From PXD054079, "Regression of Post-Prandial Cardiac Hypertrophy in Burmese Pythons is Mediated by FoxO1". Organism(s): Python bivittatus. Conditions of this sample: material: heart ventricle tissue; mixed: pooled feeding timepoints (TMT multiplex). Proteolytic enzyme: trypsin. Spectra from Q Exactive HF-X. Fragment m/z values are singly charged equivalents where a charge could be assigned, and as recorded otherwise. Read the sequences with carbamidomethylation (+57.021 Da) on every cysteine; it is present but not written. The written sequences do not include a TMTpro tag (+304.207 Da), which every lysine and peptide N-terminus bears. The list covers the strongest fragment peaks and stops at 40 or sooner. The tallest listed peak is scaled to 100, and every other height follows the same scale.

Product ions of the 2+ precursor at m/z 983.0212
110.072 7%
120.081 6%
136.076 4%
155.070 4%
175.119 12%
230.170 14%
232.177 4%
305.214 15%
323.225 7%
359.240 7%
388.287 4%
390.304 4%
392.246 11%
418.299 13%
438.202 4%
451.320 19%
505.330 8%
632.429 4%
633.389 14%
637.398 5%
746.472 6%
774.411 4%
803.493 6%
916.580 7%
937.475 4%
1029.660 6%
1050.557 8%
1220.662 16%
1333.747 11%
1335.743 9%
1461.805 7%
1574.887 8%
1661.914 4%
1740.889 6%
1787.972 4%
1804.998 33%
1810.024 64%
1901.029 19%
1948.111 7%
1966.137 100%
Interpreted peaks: y1+ = 451.320; intact tag = 305.214; b1+ = 418.299; F immonium = 120.081; y2+ = 637.398; a1+ = 390.304
Call: LCGFWMTQWK - good, 90%
PTMs: only the fixed ones | Cleavages seen: 3 of 9 | From protein: Enoyl-[acyl-carrier-protein] reductase, mitochondrial (MECR, A0A9F2NIH0) | Position in protein: 302-311 | Taxon: Python bivittatus | Residues the ladder does not order: C2-Q8